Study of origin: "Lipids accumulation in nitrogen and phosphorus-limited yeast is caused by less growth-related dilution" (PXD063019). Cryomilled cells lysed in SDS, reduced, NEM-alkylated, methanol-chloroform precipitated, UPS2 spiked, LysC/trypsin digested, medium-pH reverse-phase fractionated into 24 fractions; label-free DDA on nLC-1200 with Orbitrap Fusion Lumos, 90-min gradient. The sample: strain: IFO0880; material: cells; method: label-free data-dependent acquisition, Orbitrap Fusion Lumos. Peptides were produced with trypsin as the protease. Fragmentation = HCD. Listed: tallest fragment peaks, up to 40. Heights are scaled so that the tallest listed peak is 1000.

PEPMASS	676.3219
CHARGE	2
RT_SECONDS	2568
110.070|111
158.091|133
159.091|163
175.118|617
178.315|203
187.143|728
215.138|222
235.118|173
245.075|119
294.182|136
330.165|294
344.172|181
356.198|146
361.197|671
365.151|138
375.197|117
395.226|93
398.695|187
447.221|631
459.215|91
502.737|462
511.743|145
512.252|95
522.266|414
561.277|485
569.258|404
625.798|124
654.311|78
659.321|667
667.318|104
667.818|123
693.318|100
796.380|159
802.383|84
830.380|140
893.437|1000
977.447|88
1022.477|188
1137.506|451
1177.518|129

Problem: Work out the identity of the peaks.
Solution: [(110.070, "Imm-H"), (158.091, "y1-NH3"), (175.118, "y1"), (187.143, "a2"), (215.138, "b2"), (235.118, "internal PH"), (245.075, "internal DE"), (330.165, "b3"), (375.197, "y3"), (398.695, "y6++"), (447.221, "y7++"), (502.737, "y8-H2O++"), (511.743, "y8++"), (522.266, "y4"), (569.258, "y9++"), (625.798, "y10++"), (659.321, "y5"), (667.318, "precursor-H2O++"), (667.818, "precursor-H2O++ M+1"), (693.318, "b6"), (796.380, "y6"), (802.383, "a7"), (830.380, "b7"), (893.437, "y7"), (977.447, "b8"), (1022.477, "y8"), (1137.506, "y9"), (1177.518, "b10")]

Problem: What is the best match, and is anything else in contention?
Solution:
1. TLDEPHHFAER (confidence 99%)

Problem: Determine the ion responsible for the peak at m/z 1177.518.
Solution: For m/z 1177.518, the assignment is b10: the first 10 residues (TLDEPHHFAE), charge 1+.

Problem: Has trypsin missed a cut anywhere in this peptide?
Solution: No site was missed.

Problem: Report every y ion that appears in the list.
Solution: y1, y3, y4, y5, y6, y7, y8, y9 and y10.